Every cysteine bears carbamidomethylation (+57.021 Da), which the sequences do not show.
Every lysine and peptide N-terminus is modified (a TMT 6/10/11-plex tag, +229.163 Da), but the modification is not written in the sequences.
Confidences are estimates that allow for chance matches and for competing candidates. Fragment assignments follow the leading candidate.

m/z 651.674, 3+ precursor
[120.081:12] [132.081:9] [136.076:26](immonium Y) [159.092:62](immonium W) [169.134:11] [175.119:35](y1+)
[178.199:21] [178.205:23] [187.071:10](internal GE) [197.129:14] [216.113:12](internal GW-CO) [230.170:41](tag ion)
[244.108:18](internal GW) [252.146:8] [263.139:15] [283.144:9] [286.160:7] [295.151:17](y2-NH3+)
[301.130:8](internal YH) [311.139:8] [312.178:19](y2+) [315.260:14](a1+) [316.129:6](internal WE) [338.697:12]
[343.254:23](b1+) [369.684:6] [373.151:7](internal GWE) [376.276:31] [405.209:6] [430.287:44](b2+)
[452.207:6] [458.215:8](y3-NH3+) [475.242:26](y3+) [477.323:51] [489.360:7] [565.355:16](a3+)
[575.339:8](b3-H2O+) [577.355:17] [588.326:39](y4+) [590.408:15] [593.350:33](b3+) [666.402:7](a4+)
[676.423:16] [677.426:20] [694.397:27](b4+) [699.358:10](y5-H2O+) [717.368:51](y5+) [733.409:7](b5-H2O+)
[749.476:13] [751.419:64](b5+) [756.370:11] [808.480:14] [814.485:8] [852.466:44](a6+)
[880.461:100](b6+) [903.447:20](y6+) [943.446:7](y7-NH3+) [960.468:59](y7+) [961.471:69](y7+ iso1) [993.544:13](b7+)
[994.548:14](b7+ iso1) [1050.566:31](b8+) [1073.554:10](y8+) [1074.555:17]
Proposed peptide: ISYTGELGWELYHR (confident)
Elemental formula: C88[13C]4H134N21[15N]O25 | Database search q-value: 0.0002 | From protein: Dimethylglycine dehydrogenase, mitochondrial (Dmgdh, Q9DBT9) | Taxon: Mus musculus

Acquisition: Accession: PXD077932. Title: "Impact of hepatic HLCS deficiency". The sample is from Mus musculus. Recorded for this sample: run type: fraction series; material: liver; genotype: Hlcs floxed; time: 24 h fasted; tmt mix: eGFP-injected control and iCre-injected Hlcs liver knockout; fraction: 6. Proteolytic enzyme: trypsin. Setup: Orbitrap Fusion Lumos, HCD.